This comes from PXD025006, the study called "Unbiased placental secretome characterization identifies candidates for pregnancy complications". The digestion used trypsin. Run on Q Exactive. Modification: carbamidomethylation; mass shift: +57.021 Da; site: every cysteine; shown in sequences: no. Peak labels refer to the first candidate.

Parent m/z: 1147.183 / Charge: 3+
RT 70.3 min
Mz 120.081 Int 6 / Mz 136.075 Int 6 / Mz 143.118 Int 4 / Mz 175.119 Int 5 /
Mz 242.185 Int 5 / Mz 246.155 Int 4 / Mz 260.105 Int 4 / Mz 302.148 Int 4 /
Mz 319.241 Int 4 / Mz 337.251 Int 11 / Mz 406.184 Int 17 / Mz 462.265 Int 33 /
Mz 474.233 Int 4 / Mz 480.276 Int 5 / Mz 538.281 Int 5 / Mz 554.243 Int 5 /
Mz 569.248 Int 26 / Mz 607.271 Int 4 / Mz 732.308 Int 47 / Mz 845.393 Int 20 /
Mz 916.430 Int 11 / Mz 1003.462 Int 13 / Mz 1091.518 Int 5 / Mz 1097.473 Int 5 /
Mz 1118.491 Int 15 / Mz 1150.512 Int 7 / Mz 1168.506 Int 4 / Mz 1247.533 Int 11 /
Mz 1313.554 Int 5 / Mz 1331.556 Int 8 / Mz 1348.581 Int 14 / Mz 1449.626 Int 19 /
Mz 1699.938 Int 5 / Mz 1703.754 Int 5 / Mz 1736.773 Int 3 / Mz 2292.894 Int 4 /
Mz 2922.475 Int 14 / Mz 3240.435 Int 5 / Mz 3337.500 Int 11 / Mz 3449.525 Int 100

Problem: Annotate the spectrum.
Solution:
- 120.081: Imm-F
- 136.075: Imm-Y
- 175.119: y1
- 246.155: y2
- 260.105: internal MQ
- 302.148: b3-H2O
- 406.184: y3
- 474.233: b5-H2O
- 569.248: y4
- 607.271: b6
- 732.308: y5
- 845.393: y6
- 916.430: y7
- 1003.462: y8
- 1097.473: b11
- 1118.491: y9
- 1168.506: b12
- 1247.533: y10
- 1313.554: b13-H2O
- 1348.581: y11
- 1449.626: y12
- 1703.754: b16
- 1736.773: y15

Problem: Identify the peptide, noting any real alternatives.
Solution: ATFTADTSSNTAYMQLSSLTTEDSAIYYCAR
Confidence: firm

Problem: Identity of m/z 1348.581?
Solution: At m/z 1348.581: y11, corresponding to the last 11 residues (TEDSAIYYCAR), charge 1+.